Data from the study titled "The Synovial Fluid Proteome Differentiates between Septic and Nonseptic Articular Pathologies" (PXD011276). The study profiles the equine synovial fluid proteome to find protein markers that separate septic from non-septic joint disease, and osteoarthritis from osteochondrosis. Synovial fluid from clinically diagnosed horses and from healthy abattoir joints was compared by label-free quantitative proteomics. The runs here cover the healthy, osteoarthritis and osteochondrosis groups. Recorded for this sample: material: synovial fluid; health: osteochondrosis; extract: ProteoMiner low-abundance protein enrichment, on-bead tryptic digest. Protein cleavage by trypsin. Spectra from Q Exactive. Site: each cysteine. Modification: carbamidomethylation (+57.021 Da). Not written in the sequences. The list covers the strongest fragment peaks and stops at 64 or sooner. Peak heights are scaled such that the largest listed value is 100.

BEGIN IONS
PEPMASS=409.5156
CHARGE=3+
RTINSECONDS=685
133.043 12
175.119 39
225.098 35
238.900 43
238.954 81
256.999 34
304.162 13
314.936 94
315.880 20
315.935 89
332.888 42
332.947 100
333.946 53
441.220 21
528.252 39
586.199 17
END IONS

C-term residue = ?
Arginine [R].

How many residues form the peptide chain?
10 amino acid residues.

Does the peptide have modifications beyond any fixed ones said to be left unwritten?
None.

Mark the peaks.
mz,ion
175.119,y1
304.162,y2
441.220,y3
528.252,y4
225.098,b2
586.199,b5
133.043,imm(C(cam))

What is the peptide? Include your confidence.
#1 HSNSCLSHER, 99%

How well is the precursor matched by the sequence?
The calculated m/z comes out at 409.5159, for an error of -0.7 ppm.